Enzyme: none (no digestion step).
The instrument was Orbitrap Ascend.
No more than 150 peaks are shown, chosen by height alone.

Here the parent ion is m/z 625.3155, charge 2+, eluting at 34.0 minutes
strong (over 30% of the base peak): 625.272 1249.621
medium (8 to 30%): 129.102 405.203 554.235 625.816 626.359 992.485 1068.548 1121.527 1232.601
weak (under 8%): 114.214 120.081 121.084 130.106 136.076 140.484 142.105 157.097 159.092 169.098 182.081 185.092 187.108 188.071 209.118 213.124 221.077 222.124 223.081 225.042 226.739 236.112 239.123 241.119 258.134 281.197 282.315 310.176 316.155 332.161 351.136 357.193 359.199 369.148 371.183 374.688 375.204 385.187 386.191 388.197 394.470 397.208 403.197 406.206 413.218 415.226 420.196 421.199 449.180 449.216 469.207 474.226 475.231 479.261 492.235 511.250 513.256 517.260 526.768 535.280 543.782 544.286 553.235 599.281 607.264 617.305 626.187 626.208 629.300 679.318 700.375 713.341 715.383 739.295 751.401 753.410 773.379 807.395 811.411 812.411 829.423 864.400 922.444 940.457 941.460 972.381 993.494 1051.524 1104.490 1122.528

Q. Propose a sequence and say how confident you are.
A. KEYERFSKY (high)

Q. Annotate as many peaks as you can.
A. [(120.081, "imm(F)"), (121.084, "imm(F) iso1"), (136.076, "imm(Y)"), (182.081, "y1"), (241.119, "b2-NH3"), (310.176, "y2"), (397.208, "y3"), (403.197, "b3-H2O"), (449.216, "YER internal"), (700.375, "y5"), (811.411, "y6-H2O"), (812.411, "y6-H2O iso1"), (829.423, "y6"), (922.444, "b7-H2O"), (940.457, "b7"), (941.460, "b7 iso1"), (992.485, "y7"), (993.494, "y7 iso1"), (1051.524, "b8-NH3"), (1068.548, "b8"), (1104.490, "y8-NH3"), (1121.527, "y8"), (1122.528, "y8 iso1"), (1249.621, "precursor")]

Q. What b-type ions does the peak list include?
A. b7 and b8.

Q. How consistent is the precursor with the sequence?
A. The mass error is +2.0 ppm, as the calculated m/z is 625.3142.

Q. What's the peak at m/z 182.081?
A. m/z 182.081, ion y1, the last residue (Y), charge 1+.